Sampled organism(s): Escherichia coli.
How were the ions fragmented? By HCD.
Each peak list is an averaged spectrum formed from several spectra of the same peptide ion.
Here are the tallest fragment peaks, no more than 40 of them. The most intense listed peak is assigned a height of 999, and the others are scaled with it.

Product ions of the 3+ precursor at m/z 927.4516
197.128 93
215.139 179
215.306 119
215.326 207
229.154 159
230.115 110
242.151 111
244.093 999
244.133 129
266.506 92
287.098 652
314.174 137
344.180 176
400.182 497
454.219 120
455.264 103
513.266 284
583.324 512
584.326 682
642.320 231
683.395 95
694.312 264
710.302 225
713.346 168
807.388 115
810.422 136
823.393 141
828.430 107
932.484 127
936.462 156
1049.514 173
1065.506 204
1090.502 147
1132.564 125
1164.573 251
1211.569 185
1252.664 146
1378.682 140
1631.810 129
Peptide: [Carbamyl]-DQIIEAVAAMSVMDVVELISAM[Oxidation]EEK (90%)
Chemical formula: C117H198N28O43S3
Matched intensity: 39%
Bond coverage: 11 of 24
Source protein: Large ribosomal subunit protein bL12 (rplL, P0A7K2)
Location: 6-30
Residues the ladder does not order: D1-Q2, V7-M13, D14-V15, S20-K25
Ions assigned:
197.128 93 ?
215.139 179 ?
215.306 119 ?
215.326 207 ?
229.154 159 ?
230.115 110 ?
242.151 111 internal AVA
244.093 999 ?
244.133 129 ?
266.506 92 ?
287.098 652 b2
314.174 137 internal IEA
344.180 176 ?
400.182 497 b3
454.219 120 ?
455.264 103 ?
513.266 284 b4
583.324 512 ?
584.326 682 ?
642.320 231 b5
683.395 95 ?
694.312 264 ?
710.302 225 y6
713.346 168 b6
807.388 115 ?
810.422 136 ?
823.393 141 y7
828.430 107 ?
932.484 127 ?
936.462 156 y8
1049.514 173 ?
1065.506 204 y9
1090.502 147 ?
1132.564 125 ?
1164.573 251 y10
1211.569 185 ?
1252.664 146 ?
1378.682 140 y12
1631.810 129 y15-CH4SO